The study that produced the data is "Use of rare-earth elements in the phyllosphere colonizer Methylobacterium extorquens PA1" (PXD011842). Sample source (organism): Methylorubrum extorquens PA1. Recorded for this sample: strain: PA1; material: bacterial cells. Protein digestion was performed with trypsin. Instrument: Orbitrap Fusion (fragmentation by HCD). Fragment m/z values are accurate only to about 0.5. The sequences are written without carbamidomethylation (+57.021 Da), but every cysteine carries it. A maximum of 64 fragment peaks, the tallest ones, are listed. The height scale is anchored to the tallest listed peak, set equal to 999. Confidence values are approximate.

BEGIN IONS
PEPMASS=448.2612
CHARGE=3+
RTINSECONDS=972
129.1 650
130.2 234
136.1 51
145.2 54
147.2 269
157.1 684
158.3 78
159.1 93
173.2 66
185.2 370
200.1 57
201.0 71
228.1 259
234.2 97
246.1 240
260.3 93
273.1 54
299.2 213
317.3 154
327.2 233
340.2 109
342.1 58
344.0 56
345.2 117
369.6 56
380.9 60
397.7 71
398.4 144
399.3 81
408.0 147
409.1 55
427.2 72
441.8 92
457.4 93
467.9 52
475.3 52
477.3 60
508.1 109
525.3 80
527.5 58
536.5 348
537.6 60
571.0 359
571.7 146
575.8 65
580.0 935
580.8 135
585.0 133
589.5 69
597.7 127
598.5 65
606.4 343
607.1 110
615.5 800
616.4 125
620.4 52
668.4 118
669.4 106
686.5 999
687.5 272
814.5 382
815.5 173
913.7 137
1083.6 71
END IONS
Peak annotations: 147.2 y1 +K; 260.3 y2 +I; 475.3 y4 +QS; 589.5 y5 +N; 686.5 y6 +P; 344.0 y6^2+; 814.5 y7 +K; 408.0 y7^2+; 913.7 y8 +V; 508.1 y9^2+ +T; 536.5 y10^2+ +G; 580.0 y11^2+ +S; 615.5 y12^2+ +A; 185.2 b2 +IA; 1083.6 b11; 129.1 y1-18; 527.5 y10-18^2+; 571.0 y11-18^2+; 606.4 y12-18^2+; 157.1 a2; 457.4 y8^2+ or y4-18; 687.5 y6 isotope; 815.5 y7 isotope
Call: IASGTVKPNQSIK, probability 99%
Modified residues: none | Calculated mass: 1341.7616 Da | Intensity explained: 63% | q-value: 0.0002 | Species: Methylorubrum extorquens | Observed mass: 1341.762 Da